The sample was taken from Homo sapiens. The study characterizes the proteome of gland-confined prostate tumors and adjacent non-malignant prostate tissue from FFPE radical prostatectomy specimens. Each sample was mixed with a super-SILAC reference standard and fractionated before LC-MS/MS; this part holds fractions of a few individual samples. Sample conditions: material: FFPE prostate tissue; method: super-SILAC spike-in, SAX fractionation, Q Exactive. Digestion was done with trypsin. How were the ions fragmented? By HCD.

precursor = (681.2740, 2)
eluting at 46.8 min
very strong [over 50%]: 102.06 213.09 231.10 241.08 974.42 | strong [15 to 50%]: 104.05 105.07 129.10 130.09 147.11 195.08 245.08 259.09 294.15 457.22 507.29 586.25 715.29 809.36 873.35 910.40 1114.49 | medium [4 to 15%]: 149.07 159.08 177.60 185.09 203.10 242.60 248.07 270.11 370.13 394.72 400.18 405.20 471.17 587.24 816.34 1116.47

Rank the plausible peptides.
EEETGTEEYM(+15.99)K (99%)

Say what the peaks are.
147.11 y1, 294.15 y2, 457.22 y3, 586.25 y4, 715.29 y5, 816.34 y6, 873.35 y7, 974.42 y8, 259.09 b2, 129.10 y1-H2O, 130.09 y1-NH3, 809.36 y7-CH4SO, 241.08 b2-H2O, 370.13 b3-H2O, 471.17 b4-H2O, 102.06 a1, 231.10 a2, 159.08 internal TG, 104.05 Imm-M

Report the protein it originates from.
Insulin receptor substrate 1 (IRS1, P35568), residues 933 to 943.

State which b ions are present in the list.
b2.